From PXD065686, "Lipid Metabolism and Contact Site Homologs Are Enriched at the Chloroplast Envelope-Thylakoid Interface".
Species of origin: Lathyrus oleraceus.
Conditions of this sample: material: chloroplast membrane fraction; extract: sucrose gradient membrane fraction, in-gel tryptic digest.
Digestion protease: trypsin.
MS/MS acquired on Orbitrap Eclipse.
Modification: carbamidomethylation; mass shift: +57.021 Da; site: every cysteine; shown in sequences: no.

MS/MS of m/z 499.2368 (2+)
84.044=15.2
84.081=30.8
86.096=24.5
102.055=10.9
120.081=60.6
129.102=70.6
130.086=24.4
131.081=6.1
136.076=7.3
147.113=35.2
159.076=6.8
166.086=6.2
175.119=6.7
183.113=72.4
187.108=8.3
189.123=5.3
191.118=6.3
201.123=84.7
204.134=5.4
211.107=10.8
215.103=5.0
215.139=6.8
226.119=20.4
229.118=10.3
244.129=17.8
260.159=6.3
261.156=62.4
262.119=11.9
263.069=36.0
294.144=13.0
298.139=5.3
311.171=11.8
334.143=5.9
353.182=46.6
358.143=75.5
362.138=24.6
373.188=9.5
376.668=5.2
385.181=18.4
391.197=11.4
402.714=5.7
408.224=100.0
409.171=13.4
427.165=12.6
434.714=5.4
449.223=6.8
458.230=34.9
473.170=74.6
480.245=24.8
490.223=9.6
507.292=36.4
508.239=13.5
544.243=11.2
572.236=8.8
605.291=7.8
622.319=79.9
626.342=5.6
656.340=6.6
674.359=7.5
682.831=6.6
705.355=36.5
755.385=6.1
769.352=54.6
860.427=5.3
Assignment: EVM(ox)DVFNK [confident, 99%]
Mods: oxidation on M3; Chemical formula: C43H68N10O15S; Calculated monoisotopic mass: 996.4586 Da; Precursor error: +0.4 ppm; Bonds covered: 7 of 7; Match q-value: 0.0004; Measured neutral mass: 996.459 Da; Residues the ladder does not order: none
What each peak is:
ion	m/z
imm E-H2O	84.044
imm K-NH3	84.081
a1	102.055
imm F	120.081
y1-H2O	129.102
y1-NH3	130.086
y1	147.113
int(DV-CO)	187.108
a2	201.123
b2-H2O	211.107
int(DV)	215.103
b2	229.118
y2-NH3	244.129
y2	261.156
int(FN)	262.119
int(M(ox)D)	263.069
y6-CH4SO(2+)	353.182
b3-H2O	358.143
int(VM(ox)D)	362.138
y6-NH3(2+)	376.668
y6(2+)	385.181
y3-NH3	391.197
y7-CH4SO(2+)	402.714
y3	408.224
y7(2+)	434.714
b4-H2O	473.170
y4	507.292
b5-H2O	572.236
y5-NH3	605.291
y5	622.319
y6-CH4SO	705.355
y6	769.352